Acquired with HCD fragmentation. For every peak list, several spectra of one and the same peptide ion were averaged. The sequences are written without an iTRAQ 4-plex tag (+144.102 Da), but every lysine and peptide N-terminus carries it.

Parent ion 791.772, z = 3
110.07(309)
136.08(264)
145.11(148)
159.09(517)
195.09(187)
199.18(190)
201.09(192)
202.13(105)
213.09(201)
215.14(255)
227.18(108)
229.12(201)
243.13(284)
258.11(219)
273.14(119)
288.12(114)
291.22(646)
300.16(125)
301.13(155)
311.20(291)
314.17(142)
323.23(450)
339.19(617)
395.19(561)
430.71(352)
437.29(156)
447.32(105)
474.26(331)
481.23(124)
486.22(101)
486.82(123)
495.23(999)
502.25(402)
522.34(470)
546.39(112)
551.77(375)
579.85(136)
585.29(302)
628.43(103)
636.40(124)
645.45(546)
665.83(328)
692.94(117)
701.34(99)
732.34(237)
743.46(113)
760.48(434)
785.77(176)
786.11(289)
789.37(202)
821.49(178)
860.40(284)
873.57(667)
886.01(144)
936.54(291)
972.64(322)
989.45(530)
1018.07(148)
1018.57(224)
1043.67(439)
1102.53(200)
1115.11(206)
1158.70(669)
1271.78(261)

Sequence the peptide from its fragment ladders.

From precursor m/z 791.772 and charge 3+, the neutral mass comes to 2372.294 Da.

In the y series, reading runs from the C-terminus and begins at water plus a proton (19.018):
y1 291.22: +272.20 = K(+144.10)
y2 447.32: +156.10 = R
y3 546.39: +99.07 = V
y4 645.45: +99.06 = V
y5 760.48: +115.03 = D
y6 873.57: +113.09 = L/I
y7 972.64: +99.07 = V
y8 1043.67: +71.03 = A
y9 1158.70: +115.03 = D
y10 1271.78: +113.08 = L/I
How far from the last y ion to MH+? 1101.52 = an unassigned stretch

We read the b series from the N-terminus, starting from a proton (1.007):
b1 202.13: +201.12 = G with the terminal +144.10
b2 339.19: +137.06 = H
b3 502.25: +163.06 = Y
b5 732.34: +230.09 = a gap consistent with E + T, or M + V
b6 789.37: +57.03 = G
b7 860.40: +71.03 = A
b8 989.45: +129.05 = E
b9 1102.53: +113.08 = L/I

Putting the steps together: GHY<230.09>GAELLDAVLDVVRK. This is not a full sequence. Each L may be isoleucine.

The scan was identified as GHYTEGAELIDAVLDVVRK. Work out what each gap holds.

Gap 230.09 -> TE (230.090)
Whole peptide: calculated 2372.294 Da, measured 2372.294.

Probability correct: 0.99
Assigned peaks: 110.07 -> immonium H, 136.08 -> immonium Y, 145.11 -> whole tag, 199.18 -> int. LI-CO, 201.09 -> int. AE, 202.13 -> b1, 215.14 -> int. EL-CO, 227.18 -> int. LI, 229.12 -> int. ID, 243.13 -> int. EL, 258.11 -> int. EGA, 273.14 -> int. HY-CO, 288.12 -> int. TEG, 291.22 -> y1, 300.16 -> int. IDA, 301.13 -> int. HY, 311.20 -> a2, 314.17 -> int. AEL, 323.23 -> y4++, 339.19 -> b2, 395.19 -> b6++, 430.71 -> b7++, 437.29 -> y6++, 447.32 -> y2, 474.26 -> a3, 486.22 -> b8-H2O++, 486.82 -> y7++, 495.23 -> b8++, 502.25 -> b3, 522.34 -> y8++, 546.39 -> y3, 551.77 -> b9++, 579.85 -> y9++, 585.29 -> b4-H2O, 628.43 -> y4-NH3, 636.40 -> y10++, 645.45 -> y4, 665.83 -> b11++, 692.94 -> y11++, 701.34 -> b12++, 732.34 -> b5, 743.46 -> y5-NH3, 760.48 -> y5, 785.77 -> p-H2O+++, 786.11 -> p-NH3+++, 789.37 -> b6, 821.49 -> y14++, 860.40 -> b7, 873.57 -> y6, 886.01 -> y15++, 936.54 -> y16++, 972.64 -> y7, 989.45 -> b8, 1018.07 -> y17++, 1018.57 -> y17++ iso1, 1043.67 -> y8, 1102.53 -> b9, 1158.70 -> y9, 1271.78 -> y10